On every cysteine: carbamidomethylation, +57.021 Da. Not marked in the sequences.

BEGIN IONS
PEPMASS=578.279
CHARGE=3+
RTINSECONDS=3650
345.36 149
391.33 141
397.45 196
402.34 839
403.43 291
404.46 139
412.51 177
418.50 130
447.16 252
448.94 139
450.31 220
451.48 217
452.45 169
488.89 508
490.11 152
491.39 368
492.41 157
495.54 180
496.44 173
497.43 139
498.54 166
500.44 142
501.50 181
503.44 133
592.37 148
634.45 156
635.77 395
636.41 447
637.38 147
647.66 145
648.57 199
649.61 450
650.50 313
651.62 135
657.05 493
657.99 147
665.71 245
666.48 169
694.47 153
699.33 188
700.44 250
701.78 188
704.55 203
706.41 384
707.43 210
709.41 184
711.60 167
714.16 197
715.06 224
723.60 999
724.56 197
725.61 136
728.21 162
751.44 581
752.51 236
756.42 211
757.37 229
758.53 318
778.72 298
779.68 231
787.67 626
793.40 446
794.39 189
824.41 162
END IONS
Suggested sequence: GTQFHQGPQDAYGGIR picked at isotope +1 (prob. 90%)
Calculated monoisotopic mass: 1730.8125 Da
Bond coverage: 8 of 15
Residues whose order the peaks leave open: G1-T2, F4-Q6, P8-Q9, A11-Y12, G14-R16
Annotated peaks: y13^2 (723.60), y4 (402.34), y14^2 (787.67), y7 (751.44), y9^2 (488.89), y6 (636.41), b9^2 (491.39), y4+i (403.43), y7+i (752.51), b7 (756.42), b6 (699.33), b13^2 (694.47), y3 (345.36), y6+i (637.38)

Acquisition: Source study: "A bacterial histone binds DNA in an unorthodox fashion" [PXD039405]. The sample: organism: Bdellovibrio bacteriovorus; material: cells; extract: sucrose gradient top fraction (soluble cytosolic proteins); method: LTQ Orbitrap Velos, CID, 120 min stepped gradient. The proteins underwent trypsin digestion. The fragmentation method was CID. Fragment masses are of low resolution, good to about 0.5 m/z.